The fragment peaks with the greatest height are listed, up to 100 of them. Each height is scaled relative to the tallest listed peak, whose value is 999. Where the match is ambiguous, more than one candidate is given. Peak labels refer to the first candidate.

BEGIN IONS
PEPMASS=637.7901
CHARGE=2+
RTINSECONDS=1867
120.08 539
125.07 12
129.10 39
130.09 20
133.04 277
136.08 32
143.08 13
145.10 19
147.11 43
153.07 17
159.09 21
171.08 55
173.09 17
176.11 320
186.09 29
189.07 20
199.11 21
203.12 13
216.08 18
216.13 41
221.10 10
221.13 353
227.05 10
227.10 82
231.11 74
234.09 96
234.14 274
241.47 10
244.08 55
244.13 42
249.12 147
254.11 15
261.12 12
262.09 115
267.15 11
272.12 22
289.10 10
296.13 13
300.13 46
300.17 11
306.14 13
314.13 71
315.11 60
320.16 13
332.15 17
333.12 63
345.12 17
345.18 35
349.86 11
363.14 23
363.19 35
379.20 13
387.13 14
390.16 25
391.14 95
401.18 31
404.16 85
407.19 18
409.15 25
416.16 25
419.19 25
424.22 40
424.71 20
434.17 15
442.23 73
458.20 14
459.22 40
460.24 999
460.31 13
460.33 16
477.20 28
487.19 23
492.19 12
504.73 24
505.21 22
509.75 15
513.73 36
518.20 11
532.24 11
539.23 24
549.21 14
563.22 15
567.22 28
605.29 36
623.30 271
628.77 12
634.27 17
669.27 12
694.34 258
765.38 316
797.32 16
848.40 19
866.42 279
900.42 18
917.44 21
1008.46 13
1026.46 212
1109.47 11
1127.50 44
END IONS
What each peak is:
m/z 147.11: y1
m/z 234.14: y2
m/z 363.19: y3
m/z 460.24: y4
m/z 623.30: y5
m/z 694.34: y6
m/z 765.38: y7
m/z 866.42: y8
m/z 1026.46: y9
m/z 513.73: y9 2+
m/z 1127.50: y10
m/z 249.12: b2
m/z 409.15: b3
m/z 129.10: y1-H2O
m/z 130.09: y1-NH3
m/z 216.13: y2-H2O
m/z 345.18: y3-H2O
m/z 442.23: y4-H2O
m/z 605.29: y5-H2O
m/z 424.71: y8-H2O 2+
m/z 504.73: y9-H2O 2+
m/z 505.21: y9-NH3 2+
m/z 231.11: b2-H2O
m/z 391.14: b3-H2O
m/z 492.19: b4-H2O
m/z 563.22: b5-H2O
m/z 634.27: b6-H2O
m/z 797.32: b7-H2O
m/z 221.13: a2
m/z 143.08: internal AA
m/z 145.10: internal TA-CO
m/z 173.09: internal TA
m/z 199.11: internal PE-CO
m/z 227.10: internal PE
m/z 234.09: internal TC[Carbamidomethyl]-CO
m/z 244.08: internal TC[Carbamidomethyl]-H2O
m/z 244.13: internal TAA
m/z 261.12: internal YP
m/z 262.09: internal TC[Carbamidomethyl]
m/z 296.13: internal PES-H2O
m/z 306.14: internal AAY
m/z 314.13: internal PES
m/z 315.11: internal C[Carbamidomethyl]TA-H2O
m/z 333.12: internal C[Carbamidomethyl]TA
m/z 390.16: internal YPE
m/z 404.16: internal C[Carbamidomethyl]TAA
m/z 407.19: internal TAAY
m/z 434.17: internal TC[Carbamidomethyl]TA
m/z 477.20: internal YPES
m/z 120.08: imm F
m/z 133.04: imm C(cam)
m/z 136.08: imm Y
Suggested sequence: FTC[Carbamidomethyl]TAAYPESK (confidence 99%)
Mods: carbamidomethylation on C3; Molecular formula: C56H83N13O19S; Calculated mass: 1273.5649 Da; Precursor mass error: +0.6 ppm; Explained intensity: 82%; Bonds covered: 10 of 10; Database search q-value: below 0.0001; From protein: Immunoglobulin heavy constant alpha 1 (IGHA1, P01876); Organism: Homo sapiens; Specificity: one end was not made by the enzyme; Order taken from the database: none

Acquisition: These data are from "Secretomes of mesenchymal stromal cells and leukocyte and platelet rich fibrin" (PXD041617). The specimen is from Homo sapiens. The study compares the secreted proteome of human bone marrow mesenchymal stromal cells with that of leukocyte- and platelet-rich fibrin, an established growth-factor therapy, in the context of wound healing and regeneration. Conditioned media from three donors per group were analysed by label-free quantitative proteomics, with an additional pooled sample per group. Sample details: material: L-PRF conditioned medium; extract: conditioned medium, 3 kDa ultrafiltration. Protease for the digest: trypsin. Mass spectrometer: LTQ Orbitrap Elite. Fragmentation method: HCD.